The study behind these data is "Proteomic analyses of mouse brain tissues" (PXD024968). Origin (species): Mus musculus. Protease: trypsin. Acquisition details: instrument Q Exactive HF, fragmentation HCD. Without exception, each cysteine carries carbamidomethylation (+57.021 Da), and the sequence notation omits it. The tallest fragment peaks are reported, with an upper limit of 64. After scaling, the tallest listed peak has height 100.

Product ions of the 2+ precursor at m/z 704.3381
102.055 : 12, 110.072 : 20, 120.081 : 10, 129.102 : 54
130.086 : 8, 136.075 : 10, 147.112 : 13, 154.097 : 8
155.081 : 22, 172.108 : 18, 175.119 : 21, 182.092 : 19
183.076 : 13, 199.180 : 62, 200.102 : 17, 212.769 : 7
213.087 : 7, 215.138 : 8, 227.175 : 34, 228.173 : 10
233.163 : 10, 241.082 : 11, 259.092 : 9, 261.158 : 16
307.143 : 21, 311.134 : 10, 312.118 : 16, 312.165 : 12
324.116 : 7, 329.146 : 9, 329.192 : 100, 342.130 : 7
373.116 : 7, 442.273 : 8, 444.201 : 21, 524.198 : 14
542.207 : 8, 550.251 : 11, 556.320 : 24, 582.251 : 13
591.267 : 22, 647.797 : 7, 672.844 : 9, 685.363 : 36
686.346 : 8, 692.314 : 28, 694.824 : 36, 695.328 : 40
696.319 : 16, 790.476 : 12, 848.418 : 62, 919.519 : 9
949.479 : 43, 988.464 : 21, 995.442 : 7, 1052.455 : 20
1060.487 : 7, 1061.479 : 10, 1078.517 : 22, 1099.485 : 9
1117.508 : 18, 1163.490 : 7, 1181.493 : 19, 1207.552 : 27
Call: ILEGM[Oxidation]GVTFHCK (prob. 99%)
Chemical formula: C61H98N16O18S2; Precursor error: -5.0 ppm; Intensity explained: 43%; Cleavages seen: 10 of 11; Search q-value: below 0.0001; Protein: Titin (Ttn, A2ASS6); Taxon: Mus musculus; Neutral mass: 1406.662 Da
Peak identities:
147.112,y1
307.143,y2
444.201,y3
591.267,y4
692.314,y5
848.418,y7
995.442,y8
1052.455,y9
1181.493,y10
647.797,y11++
227.175,b2
129.102,y1-H2O
130.086,y1-NH3
988.464,y9-CH4SO
1117.508,y10-CH4SO
1163.490,y10-H2O
582.251,y10-H2O++
199.180,a2
695.328,prec-H2O++
102.055,imm E
110.072,imm H
120.081,imm F
Probable co-eluting peptide: QAEETYENIPGR/2 at m/z 703.83, with y1 175.119, b2 200.102, b3 329.146, y3 329.192, y4 442.273, y5 556.320, y6 685.363, y9 1078.517, y10 1207.552